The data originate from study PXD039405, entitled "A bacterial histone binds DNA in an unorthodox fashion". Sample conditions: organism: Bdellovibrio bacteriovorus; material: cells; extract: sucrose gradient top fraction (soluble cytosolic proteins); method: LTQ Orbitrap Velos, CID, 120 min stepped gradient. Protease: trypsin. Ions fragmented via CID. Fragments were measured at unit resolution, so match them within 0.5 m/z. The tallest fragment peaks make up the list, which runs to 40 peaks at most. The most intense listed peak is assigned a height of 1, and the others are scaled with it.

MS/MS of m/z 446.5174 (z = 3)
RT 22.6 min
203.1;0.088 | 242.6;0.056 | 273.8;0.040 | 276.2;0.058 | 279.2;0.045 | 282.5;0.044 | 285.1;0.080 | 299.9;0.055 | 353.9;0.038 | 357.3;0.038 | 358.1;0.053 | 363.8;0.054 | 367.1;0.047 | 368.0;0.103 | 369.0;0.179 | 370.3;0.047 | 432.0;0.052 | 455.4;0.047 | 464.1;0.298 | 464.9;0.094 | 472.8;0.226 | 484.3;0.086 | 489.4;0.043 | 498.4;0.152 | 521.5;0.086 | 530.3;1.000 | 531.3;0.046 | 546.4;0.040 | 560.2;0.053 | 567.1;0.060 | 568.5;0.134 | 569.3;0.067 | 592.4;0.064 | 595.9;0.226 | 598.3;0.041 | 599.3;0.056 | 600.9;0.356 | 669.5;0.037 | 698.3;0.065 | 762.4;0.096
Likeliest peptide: M[+15.9949]MDQM[+15.9949]ANHATR
Chance of being right: 0.90
Also possible: MM[+15.9949]DQM[+15.9949]ANHATR - 0.10
Error: -1.4 ppm; Cleavages seen: 7 of 10; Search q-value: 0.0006; Neutral mass: 1336.530 Da; Order not shown by the fragments: Q4-M5, H8-A9, T10-R11
Fragment annotation for the first candidate: {"y9 2+": 530.3, "y10 2+": 595.9, "y8 2+": 472.8, "y4": 484.3, "y2": 276.2, "y5 2+": 299.9, "b2": 279.2, "y5": 598.3, "y6": 669.5}